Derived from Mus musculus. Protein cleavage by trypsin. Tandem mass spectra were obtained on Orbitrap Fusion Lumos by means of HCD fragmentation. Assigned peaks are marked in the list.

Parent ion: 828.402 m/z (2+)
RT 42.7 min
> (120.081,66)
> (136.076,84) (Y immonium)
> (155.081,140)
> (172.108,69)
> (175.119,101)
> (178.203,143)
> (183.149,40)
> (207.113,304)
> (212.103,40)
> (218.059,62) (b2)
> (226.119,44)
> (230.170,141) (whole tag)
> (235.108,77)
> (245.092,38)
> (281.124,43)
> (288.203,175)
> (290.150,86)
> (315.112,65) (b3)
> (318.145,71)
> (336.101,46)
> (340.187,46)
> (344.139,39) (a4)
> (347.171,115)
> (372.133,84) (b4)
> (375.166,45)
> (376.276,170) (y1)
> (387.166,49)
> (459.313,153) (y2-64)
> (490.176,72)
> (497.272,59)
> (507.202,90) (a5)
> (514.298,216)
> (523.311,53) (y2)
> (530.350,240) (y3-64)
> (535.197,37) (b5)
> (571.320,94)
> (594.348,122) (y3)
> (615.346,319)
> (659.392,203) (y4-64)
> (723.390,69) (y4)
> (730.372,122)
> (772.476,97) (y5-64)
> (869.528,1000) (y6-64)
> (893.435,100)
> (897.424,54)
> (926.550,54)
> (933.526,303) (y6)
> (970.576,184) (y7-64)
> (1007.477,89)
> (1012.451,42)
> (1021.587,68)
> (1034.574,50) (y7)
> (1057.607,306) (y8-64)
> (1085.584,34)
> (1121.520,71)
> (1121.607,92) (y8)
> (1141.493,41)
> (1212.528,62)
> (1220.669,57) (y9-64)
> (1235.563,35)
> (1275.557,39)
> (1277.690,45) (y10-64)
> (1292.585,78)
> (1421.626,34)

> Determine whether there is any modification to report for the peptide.
Yes, it bears carbamidomethylation on C1, oxidation on M12 and a TMT 6/10/11-plex tag on K13.

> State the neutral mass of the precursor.
The value is 1654.789 Da, the product of (m/z − 1.00728) and 2.

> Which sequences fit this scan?
1) C(cam)GPGYSTPLEAM(ox)K(tmt) (99%)